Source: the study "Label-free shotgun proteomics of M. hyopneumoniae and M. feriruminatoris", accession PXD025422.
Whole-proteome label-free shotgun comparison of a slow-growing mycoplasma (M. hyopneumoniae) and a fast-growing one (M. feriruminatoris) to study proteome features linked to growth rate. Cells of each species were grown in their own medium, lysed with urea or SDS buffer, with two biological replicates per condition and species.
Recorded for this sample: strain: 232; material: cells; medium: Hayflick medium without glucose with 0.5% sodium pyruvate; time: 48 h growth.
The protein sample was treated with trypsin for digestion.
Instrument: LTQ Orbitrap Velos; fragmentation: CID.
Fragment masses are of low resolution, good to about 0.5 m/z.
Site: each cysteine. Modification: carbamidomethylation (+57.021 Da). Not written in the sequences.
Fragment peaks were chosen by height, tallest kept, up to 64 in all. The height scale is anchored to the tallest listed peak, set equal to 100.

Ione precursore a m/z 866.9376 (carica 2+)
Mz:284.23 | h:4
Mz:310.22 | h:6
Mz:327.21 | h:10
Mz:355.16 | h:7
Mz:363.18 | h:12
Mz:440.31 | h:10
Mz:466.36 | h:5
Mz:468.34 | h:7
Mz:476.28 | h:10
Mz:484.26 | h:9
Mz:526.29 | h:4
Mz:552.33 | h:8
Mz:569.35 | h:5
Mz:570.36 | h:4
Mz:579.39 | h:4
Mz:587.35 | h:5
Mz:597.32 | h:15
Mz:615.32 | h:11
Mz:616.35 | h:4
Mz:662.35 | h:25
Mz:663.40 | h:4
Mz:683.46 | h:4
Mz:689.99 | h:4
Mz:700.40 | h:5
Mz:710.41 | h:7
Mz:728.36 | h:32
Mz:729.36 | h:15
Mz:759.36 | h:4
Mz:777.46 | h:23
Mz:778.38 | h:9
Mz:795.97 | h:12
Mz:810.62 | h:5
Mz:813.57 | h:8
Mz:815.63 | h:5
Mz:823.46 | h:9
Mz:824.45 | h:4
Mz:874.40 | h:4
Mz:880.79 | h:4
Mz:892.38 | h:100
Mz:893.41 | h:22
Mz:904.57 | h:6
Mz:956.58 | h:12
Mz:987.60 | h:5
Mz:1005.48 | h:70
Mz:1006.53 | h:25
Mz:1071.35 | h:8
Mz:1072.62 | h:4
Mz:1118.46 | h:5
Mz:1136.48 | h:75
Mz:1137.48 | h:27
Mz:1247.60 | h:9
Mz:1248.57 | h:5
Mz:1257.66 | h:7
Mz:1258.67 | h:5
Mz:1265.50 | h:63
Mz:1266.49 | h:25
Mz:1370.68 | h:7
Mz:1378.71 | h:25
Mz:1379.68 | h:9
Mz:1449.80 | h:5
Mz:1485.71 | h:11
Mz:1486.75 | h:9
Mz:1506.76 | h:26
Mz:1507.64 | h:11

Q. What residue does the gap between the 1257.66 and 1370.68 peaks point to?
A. Difference 113.02, in line with leucine or isoleucine (L/I) (residue mass 113.08).

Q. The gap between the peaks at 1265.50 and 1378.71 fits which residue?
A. The spacing of 113.21 matches leucine or isoleucine (L/I), whose residue mass is 113.08.

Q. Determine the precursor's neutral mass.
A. The m/z less the proton mass (1.00728), all multiplied by 2, is 1731.861 Da.

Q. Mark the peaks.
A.
- y3 +DTK, 363.18
- y4 +I, 476.28
- y6 +GE, 662.35
- y7 +D, 777.46
- y8 +D, 892.38
- y9 +I, 1005.48
- y10 +M, 1136.48
- y11 +E, 1265.50
- y12 +L, 1378.71
- y12^2+, 689.99
- y13 +A, 1449.80
- y14 +G, 1506.76
- y15^2+ +L, 810.62
- b3 +LLG, 284.23
- b4 +A, 355.16
- b5 +L, 468.34
- b6 +E, 597.32
- b7 +M, 728.36
- b9 +ID, 956.58
- b12 +DGE, 1257.66
- b13 +I, 1370.68
- b14 +D, 1485.71
- y5-H2O, 587.35
- y7-H2O, 759.36
- y8-H2O, 874.40
- y9-H2O, 987.60
- y10-H2O, 1118.46
- y11-H2O, 1247.60
- b6-H2O, 579.39
- b7-H2O, 710.41
- b8-H2O, 823.46
- a4, 327.21
- a5, 440.31
- a6, 569.35
- a7, 700.40
- a8, 813.57
- y6 M+1, 663.40
- b7 M+1, 729.36
- y7 M+1, 778.38
- b8-H2O M+1, 824.45
- y8 M+1, 893.41
- y9 M+1, 1006.53
- y10 M+1, 1137.48
- b12 M+1, 1258.67
- y11 M+1, 1266.49
- y12 M+1, 1379.68
- b14 M+1, 1486.75
- y14 M+1, 1507.64

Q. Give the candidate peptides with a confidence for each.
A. LLGALEMIDDGEIDTK
Confidence: 0.99
Close rivals: n/a

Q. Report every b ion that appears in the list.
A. b3, b4, b5, b6, b7, b9, b12, b13 and b14.

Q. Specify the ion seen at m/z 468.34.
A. Assignment for m/z 468.34: b5, i.e. the first 5 residues (LLGAL), charge 1+.